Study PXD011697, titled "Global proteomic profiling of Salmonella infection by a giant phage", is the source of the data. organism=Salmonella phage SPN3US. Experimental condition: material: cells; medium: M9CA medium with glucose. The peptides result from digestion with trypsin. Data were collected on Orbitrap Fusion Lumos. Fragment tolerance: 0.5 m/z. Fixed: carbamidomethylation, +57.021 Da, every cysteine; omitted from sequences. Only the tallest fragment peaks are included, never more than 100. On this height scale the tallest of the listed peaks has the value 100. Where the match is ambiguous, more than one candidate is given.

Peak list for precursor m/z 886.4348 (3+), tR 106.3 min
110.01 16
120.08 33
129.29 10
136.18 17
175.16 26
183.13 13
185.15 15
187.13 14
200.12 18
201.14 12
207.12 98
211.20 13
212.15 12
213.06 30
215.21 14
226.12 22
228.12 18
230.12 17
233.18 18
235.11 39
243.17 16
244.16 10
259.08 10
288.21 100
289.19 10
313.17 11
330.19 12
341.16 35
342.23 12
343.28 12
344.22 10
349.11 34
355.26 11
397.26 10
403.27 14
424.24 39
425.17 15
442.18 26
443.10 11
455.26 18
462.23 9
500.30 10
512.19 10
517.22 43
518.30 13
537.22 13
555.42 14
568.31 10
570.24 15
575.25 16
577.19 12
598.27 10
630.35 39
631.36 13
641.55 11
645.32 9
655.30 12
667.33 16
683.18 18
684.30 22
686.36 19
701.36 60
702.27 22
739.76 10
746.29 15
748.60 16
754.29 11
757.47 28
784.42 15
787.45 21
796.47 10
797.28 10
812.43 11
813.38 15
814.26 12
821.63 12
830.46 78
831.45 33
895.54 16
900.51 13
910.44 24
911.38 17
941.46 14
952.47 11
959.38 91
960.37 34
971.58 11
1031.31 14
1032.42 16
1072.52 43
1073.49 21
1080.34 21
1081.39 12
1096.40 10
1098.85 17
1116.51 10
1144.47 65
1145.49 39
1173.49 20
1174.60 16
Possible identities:
#1 SFNLDLM[Oxidation]HGLPDQTLEEALNDLR 99%
Molecular formula: C114H181N31O40S | Explained intensity: 52% | Measured neutral mass: 2656.283 Da | Order not shown by the fragments: S1-F2, L6-L10, P11-Q13
Peak assignments: {"immonium H": 110.01, "immonium F": 120.08, "y1": 175.16, "a2": 207.12, "b2": 235.11, "y2": 288.21, "b3": 349.11, "y3": 403.27, "b4": 462.23, "y4": 517.22, "y4 13C": 518.30, "b5": 577.19, "y5": 630.35, "y5 13C": 631.36, "y6-NH3": 684.30, "y6": 701.36, "y6 13C": 702.27, "y13 2+": 757.47, "y7-H2O": 812.43, "y7-NH3": 813.38, "y7": 830.46, "y7 13C": 831.45, "y8-H2O": 941.46, "y8": 959.38, "y8 13C": 960.37, "y9": 1072.52, "y9 13C": 1073.49, "a10": 1116.51, "b10": 1144.47, "b10 13C": 1145.49, "y10": 1173.49, "y10 13C": 1174.60}